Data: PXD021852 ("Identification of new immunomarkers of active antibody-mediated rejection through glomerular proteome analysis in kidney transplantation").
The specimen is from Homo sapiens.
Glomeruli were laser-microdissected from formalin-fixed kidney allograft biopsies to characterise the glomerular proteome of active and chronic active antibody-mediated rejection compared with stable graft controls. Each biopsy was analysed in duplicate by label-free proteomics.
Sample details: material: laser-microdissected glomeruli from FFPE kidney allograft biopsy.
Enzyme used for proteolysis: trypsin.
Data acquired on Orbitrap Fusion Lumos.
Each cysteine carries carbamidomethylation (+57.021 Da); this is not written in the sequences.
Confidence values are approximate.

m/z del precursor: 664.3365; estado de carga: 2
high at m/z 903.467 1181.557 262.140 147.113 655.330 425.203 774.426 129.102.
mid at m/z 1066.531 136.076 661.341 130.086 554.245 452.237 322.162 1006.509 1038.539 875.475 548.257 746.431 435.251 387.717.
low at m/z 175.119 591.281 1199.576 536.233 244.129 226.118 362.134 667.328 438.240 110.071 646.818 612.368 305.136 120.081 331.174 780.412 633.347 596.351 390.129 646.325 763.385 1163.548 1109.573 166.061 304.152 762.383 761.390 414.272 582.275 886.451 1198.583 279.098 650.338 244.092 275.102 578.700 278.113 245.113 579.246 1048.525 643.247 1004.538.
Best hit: [Formyl]-HRPELIEYDK (fairly high, 90%)
Modifications: formylation on the N-terminus; Explained intensity: 86%; From protein: Alpha-actinin-4 (ACTN4, O43707); Neutral mass: 1326.658 Da
Peaks accounted for:
| m/z | ion |
|---|---|
| 903.467 | b7 |
| 1181.557 | b9 |
| 262.140 | y2 |
| 147.113 | y1 |
| 655.330 | parent-H2O++ |
| 425.203 | y3 |
| 774.426 | b6 |
| 129.102 | y1-H2O |
| 1066.531 | b8 |
| 136.076 | immonium Y |
| 661.341 | b5 |
| 130.086 | y1-NH3 |
| 554.245 | y4 |
| 452.237 | b7++ |
| 322.162 | b2 |
| 1006.509 | y8 |
| 1038.539 | a8 |
| 875.475 | a7 |
| 548.257 | b4 |
| 746.431 | a6 |
| 387.717 | b6++ |
| 591.281 | b9++ |
| 536.233 | y4-H2O |
| 244.129 | y2-H2O |
| 667.328 | y5 |
| 110.071 | immonium H |
| 305.136 | b2-NH3 |
| 331.174 | b5++ |
| 780.412 | y6 |
| 633.347 | a5 |
| 763.385 | y6-NH3 |
| 1163.548 | b9-H2O |
| 166.061 | b1 |
| 304.152 | b2-H2O |
| 582.275 | b9-H2O++ |
| 279.098 | internal-YD |
| 245.113 | y2-NH3 |
| 1048.525 | b8-H2O |